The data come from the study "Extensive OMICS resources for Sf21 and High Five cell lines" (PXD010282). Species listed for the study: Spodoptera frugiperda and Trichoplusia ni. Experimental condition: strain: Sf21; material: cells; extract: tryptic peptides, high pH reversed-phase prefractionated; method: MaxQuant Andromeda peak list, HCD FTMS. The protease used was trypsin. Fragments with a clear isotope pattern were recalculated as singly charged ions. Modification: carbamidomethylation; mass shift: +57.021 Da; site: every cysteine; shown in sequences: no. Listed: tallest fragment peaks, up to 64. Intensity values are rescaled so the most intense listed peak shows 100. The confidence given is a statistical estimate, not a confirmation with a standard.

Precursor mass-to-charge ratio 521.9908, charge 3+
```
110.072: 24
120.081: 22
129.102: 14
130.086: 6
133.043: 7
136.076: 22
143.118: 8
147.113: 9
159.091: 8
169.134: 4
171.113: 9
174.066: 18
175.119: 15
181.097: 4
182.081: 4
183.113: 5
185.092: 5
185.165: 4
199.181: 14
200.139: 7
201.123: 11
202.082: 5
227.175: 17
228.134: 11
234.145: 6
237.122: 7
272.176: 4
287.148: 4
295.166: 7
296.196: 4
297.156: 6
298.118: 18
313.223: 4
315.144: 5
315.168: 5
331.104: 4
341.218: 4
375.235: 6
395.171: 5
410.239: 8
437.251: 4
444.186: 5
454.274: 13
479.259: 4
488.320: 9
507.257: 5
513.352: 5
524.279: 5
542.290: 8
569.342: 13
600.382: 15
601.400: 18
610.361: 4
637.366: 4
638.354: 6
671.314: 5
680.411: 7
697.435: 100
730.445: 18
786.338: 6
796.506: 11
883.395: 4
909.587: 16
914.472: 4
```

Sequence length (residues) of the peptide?
It has 15 residues.

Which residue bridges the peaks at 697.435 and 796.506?
They sit 99.071 apart, and that matches valine (V) (residue mass 99.068).

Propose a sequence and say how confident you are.
LGGINSILVPSLRPK [very high]

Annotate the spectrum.
697.435 y6+, 909.587 y8+, 600.382 y5+, 129.102 y1-H2O+, 454.274 internal PSLR, 796.506 y7+, 228.134 b3+, 147.113 y1+, 171.113 b2+, 143.118 a2+, 542.290 b6+, 680.411 y6-NH3+, 200.139 a3+, 297.156 internal INS-H2O, 130.086 y1-NH3+, 638.354 b7-NH3+, 513.352 y4+, 315.168 internal INS, 524.279 b6-H2O+, 313.223 a4+, 341.218 b4+, 437.251 b5-H2O+, 637.366 b7-H2O+

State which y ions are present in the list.
y1, y4, y5, y6, y7 and y8.

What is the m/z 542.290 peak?
m/z 542.290 is due to b6+, that is, the first 6 residues (LGGINS), charge 1+.